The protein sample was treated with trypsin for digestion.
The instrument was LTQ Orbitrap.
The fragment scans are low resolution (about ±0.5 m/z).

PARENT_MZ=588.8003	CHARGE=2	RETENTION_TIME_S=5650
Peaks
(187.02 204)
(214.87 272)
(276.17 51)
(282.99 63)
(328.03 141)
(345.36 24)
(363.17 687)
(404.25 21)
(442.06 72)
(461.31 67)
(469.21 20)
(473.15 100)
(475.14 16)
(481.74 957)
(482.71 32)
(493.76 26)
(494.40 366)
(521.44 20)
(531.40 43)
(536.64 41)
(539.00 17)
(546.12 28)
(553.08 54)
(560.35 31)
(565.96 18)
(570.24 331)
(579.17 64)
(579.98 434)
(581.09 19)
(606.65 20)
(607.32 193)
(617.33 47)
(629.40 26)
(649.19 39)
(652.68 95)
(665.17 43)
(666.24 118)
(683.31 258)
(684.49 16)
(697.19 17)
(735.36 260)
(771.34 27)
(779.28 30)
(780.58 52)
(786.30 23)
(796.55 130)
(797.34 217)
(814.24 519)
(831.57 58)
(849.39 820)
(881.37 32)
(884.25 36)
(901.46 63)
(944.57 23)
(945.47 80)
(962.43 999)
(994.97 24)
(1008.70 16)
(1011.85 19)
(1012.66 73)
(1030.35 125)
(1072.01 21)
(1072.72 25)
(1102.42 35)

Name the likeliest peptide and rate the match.
DVLNQIMSEK
Certainty: 0.99
Alternative assignments: none

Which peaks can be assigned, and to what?
276.17 → y2 +EK
363.17 → y3 +S
494.40 → y4 +M
607.32 → y5 +I
735.36 → y6 +Q
849.39 → y7 +N
962.43 → y8 +L
481.74 → y8++
531.40 → y9++ +V
214.87 → b2 +DV
328.03 → b3 +L
442.06 → b4 +N
570.24 → b5 +Q
683.31 → b6 +I
814.24 → b7 +M
901.46 → b8 +S
1030.35 → b9 +E
944.57 → y8-H2O
945.47 → y8-NH3
553.08 → b5-NH3
665.17 → b6-H2O
666.24 → b6-NH3
797.34 → b7-NH3
884.25 → b8-NH3
187.02 → a2
579.98 → parent-H2O++
684.49 → b6 iso1

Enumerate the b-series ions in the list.
b2, b3, b4, b5, b6, b7, b8 and b9.